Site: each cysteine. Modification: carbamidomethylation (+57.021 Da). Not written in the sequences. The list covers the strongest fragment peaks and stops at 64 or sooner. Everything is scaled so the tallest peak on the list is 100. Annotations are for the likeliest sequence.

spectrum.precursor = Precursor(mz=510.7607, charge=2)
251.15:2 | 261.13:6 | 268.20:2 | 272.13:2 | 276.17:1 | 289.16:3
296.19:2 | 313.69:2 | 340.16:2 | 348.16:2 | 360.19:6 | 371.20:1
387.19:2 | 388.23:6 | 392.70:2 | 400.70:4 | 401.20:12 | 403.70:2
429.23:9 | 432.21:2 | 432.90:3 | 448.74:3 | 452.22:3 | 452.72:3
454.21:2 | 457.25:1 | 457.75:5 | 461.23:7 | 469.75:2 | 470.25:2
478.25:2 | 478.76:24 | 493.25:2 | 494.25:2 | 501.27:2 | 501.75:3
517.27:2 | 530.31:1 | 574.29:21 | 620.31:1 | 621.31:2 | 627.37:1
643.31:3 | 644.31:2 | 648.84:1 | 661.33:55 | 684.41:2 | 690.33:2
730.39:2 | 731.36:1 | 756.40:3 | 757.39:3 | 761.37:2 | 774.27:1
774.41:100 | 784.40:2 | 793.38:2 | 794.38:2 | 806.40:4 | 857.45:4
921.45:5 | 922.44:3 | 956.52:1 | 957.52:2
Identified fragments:
| m/z | ion |
|---|---|
| 289.16 | y2 +NR |
| 388.23 | y3 +V |
| 517.27 | y4 +E |
| 574.29 | y5 +G |
| 921.45 | y8 +TM(+15.99)V |
| 461.23 | y8^2 |
| 348.16 | b3 +VTM(+15.99) |
| 272.13 | y2-17 |
| 371.20 | y3-17 |
| 756.40 | y7-64 |
| 857.45 | y8-64 |
| 429.23 | y8-64^2 |
| 452.22 | y8-18^2 |
| 452.72 | y8-17^2 |
| 478.76 | parent-64^2 |
| 501.75 | parent-18^2 |
Putative IDs:
* VTM(+15.99)VGEVNR - 55%
* VM(+15.99)TVGEVNR - 40%
These differ by one swap of neighbours.
Observed mass: 1019.507 Da

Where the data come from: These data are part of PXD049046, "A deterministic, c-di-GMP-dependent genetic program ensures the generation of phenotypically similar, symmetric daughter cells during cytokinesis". Sample: Myxococcus xanthus. Cells with biotin 100 µM and cephalexin 35 µg/ml for 4 h; RIPA lysis, streptavidin bead enrichment, on-bead trypsin digest, C18 desalting; nanoLC C18 40 min gradient, Orbitrap Exploris 480, data-dependent acquisition. Sample details: material: cells; treatment: biotin 100 µM and cephalexin 35 µg/ml; time: 4 h; medium: 1% CTT liquid medium; extract: streptavidin enrichment of biotinylated proteins, on-bead tryptic digest. Protease for the digest: trypsin. Mass spectrometer: Orbitrap Exploris 480. Fragmentation method: HCD.